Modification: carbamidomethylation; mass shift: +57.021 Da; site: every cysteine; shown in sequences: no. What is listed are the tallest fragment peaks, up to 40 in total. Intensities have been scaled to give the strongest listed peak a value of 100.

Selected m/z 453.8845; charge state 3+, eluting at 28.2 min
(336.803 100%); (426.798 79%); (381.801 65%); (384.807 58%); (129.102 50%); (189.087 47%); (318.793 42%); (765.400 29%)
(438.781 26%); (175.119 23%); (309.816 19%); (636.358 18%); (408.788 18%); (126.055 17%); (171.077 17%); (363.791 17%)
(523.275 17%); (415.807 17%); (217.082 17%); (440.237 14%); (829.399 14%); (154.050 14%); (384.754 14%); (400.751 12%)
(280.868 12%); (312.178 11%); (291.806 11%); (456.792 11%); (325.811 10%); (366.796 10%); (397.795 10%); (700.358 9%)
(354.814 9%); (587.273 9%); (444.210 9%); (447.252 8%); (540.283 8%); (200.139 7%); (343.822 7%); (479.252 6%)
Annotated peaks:
- y1, 175.119
- a2, 189.087
- b2, 217.082
- y2, 312.178
- y3, 440.237
- y7-CH4SO(2+), 447.252
- y7(2+), 479.252
- y4-CH4SO, 523.275
- y4, 587.273
- y5-CH4SO, 636.358
- y5, 700.358
- y6-CH4SO, 765.400
- y6, 829.399
Proposed peptide: SEDAKEIM[+15.9949]QHR (prob. 0.99)
Mods: oxidation on M8 | Formula: C54H90N18O21S | Bonds covered: 8 of 10 | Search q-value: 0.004 | Protein: RAC-alpha serine/threonine-protein kinase (AKT1, P31749) | Location: 396-406 | Taxon: Homo sapiens | Peptide ends: one end was not made by the enzyme

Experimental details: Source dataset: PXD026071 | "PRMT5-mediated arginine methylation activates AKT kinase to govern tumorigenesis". The sample was prepared from Homo sapiens. Sample conditions: strain: HEK293T; material: cells; genotype: HA-AKT1 overexpression; time: 48 h post transfection; extract: HA immunoprecipitation, AKT1 gel band. Proteins were proteolysed with trypsin. Instrument: Orbitrap Fusion Lumos (fragmentation by HCD).